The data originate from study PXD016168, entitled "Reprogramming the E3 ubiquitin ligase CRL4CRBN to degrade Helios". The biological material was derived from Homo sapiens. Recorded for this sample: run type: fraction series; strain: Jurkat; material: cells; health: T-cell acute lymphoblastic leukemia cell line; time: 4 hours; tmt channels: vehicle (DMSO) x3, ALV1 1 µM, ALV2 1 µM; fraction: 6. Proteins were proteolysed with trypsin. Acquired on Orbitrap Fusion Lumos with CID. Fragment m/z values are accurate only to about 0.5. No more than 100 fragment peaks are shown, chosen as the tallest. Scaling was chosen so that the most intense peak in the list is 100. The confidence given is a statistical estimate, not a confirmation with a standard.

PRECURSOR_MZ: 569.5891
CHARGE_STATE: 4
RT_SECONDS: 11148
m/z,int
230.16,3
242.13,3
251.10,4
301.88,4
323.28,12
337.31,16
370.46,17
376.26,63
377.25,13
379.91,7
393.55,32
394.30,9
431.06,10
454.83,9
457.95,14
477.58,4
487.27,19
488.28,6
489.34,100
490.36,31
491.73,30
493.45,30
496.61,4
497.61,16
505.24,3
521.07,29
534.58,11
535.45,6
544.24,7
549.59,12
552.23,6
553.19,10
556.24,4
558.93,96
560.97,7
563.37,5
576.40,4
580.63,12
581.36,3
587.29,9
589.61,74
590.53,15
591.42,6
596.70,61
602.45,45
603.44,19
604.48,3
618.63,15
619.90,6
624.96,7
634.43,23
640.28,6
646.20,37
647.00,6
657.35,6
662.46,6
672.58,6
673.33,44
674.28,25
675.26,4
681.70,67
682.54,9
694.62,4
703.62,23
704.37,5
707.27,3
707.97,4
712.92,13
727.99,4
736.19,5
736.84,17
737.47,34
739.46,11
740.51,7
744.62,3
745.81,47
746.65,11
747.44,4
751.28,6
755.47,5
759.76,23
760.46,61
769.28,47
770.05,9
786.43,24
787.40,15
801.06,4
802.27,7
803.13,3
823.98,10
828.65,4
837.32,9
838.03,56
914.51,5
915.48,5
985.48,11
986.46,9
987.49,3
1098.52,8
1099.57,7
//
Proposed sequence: [TMT6plex]-QEWIQAIHSTIHLLK[TMT6plex]
Confidence in the match: 99%
Competing matches: none
PTMs: a TMT 6/10/11-plex tag on the N-terminus and a TMT 6/10/11-plex tag on K15; Calculated mass: 2274.3254 Da; Share of listed intensity explained: 57%; Bonds covered: 11 of 14; From protein: Switch-associated protein 70 (SWAP70, Q9UH65); Observed mass: 2274.327 Da; Order taken from the database: Q1-E2, S9-I11
Assigned peaks: y1 (376.26), y2 (489.34), y3 (602.45), y4 (739.46), y4++ (370.46), y7++ (521.07), y8++ (589.61), y8+++ (393.55), y9++ (646.20), y9+++ (431.06), y10++ (681.70), y10+++ (454.83), y11++ (745.81), y11+++ (497.61), b2 (487.27), b3 (673.33), b3++ (337.31), b4 (786.43), b5 (914.51), b6 (985.48), b7 (1098.52), b8++ (618.63), b11++ (769.28), b12++ (837.32), b12+++ (558.93), y1 M+1 (377.25), b2 M+1 (488.28), y2 M+1 (490.36), y3 M+1 (603.44), b3 M+1 (674.28), b4 M+1 (787.40)